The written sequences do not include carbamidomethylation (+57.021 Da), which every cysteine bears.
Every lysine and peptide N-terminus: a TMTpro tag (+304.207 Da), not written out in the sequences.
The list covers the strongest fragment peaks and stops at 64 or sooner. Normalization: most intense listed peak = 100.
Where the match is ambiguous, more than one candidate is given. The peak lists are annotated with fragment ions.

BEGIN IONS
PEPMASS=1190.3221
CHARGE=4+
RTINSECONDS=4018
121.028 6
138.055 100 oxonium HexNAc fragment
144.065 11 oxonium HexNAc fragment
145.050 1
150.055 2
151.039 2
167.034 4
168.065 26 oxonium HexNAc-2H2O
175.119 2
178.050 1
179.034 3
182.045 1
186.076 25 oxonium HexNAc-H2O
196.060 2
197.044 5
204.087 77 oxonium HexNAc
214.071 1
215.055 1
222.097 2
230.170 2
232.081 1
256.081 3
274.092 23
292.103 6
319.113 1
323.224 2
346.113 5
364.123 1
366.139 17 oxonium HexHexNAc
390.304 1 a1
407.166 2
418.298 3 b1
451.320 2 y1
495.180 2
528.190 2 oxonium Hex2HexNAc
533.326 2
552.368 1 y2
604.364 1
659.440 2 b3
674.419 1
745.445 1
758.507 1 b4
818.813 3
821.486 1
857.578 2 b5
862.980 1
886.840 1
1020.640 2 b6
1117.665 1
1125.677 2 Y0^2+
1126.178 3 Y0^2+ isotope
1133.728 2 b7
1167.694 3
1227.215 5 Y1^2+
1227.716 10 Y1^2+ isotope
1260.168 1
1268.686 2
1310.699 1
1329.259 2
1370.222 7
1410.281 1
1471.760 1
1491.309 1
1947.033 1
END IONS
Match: LLQVVYLHSNNITK carrying about 2508 Da of N-glycan of unsettled composition
Probability: 0.90
Close rivals: none found
Neutral mass: 4757.259 Da

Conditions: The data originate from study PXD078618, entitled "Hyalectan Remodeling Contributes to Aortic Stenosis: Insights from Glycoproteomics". The specimen is from Homo sapiens. Protease used: trypsin. Instrument: Orbitrap Ascend, HCD.